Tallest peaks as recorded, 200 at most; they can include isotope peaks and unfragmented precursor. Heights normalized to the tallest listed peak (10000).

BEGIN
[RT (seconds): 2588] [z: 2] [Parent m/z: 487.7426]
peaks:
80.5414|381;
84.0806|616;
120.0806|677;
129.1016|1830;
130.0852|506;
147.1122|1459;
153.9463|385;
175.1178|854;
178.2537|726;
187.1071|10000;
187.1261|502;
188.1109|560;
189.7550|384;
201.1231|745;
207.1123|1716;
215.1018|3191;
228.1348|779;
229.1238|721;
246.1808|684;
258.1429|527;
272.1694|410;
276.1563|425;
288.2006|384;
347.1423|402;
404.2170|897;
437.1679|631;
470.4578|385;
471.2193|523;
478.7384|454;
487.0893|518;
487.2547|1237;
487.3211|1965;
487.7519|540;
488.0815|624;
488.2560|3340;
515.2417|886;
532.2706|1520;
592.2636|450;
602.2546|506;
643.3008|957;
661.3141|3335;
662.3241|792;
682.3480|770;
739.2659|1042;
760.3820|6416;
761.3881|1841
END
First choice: DVVEQGAEK, probability 0.99
Mods: none; Molecular formula: C40H67N11O17; Calculated mass: 973.4716 Da; Intensity explained: 61%; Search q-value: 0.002; Neutral mass: 973.471 Da; Order taken from the database: D1-V2, G6-A7
Fragment annotation: 84.0806 -> Imm-K-NH3 | 129.1016 -> y1-H2O | 130.0852 -> y1-NH3 | 147.1122 -> y1 | 187.1071 -> a2 | 188.1109 -> a2 isotope | 215.1018 -> b2 | 258.1429 -> y2-H2O | 276.1563 -> y2 | 404.2170 -> y4 | 478.7384 -> prec-H2O++ | 515.2417 -> y5-NH3 | 532.2706 -> y5 | 643.3008 -> y6-H2O | 661.3141 -> y6 | 760.3820 -> y7 | 761.3881 -> y7 isotope

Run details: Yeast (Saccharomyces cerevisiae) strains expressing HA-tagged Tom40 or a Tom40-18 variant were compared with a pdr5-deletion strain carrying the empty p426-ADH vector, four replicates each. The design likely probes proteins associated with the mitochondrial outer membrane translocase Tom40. Recorded for this sample: organism: Saccharomyces cerevisiae. Peptides were generated by digestion with trypsin. Dissociation method: HCD.